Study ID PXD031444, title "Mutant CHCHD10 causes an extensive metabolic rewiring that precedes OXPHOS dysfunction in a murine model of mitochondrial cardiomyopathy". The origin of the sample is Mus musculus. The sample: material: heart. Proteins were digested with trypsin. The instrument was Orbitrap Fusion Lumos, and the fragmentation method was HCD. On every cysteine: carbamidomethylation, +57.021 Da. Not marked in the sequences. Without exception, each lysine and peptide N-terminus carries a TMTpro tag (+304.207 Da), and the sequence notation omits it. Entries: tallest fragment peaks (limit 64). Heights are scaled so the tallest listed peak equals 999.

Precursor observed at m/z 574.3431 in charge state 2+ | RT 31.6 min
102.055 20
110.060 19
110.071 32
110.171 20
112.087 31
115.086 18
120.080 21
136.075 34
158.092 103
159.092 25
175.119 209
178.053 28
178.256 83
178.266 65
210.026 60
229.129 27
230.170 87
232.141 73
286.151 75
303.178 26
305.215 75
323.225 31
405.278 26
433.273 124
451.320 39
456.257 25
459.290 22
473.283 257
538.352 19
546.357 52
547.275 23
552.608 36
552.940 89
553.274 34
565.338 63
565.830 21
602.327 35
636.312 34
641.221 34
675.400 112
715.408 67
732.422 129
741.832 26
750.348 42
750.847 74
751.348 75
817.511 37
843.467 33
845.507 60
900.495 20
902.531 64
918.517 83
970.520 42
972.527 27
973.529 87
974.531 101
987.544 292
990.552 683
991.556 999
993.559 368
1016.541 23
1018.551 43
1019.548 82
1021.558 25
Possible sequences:
1. QIEGLGAR: high
Calculated mass: 1146.6682 Da
Matched intensity: 29%
Protein match: Cytoskeleton-associated protein 4 (Ckap4, Q8BMK4)
Protein's organism: Mus musculus
Neutral mass: 1146.672 Da
Residues whose order the peaks leave open: none
Annotation: {"y5": 473.283, "y1": 175.119, "b4": 732.422, "b1": 433.273, "b3": 675.400, "y1-17": 158.092, "y3-17": 286.151, "tag ion": 305.215, "y7": 715.408, "b6": 902.531, "p-18(2+)": 565.338, "b5": 845.507, "b2": 546.357, "a5": 817.511, "y6": 602.327, "imm. R-17": 112.087, "y2-17": 229.129, "y3": 303.178, "a1": 405.278, "y5-17": 456.257, "p-17(2+)": 565.830, "imm. E": 102.055}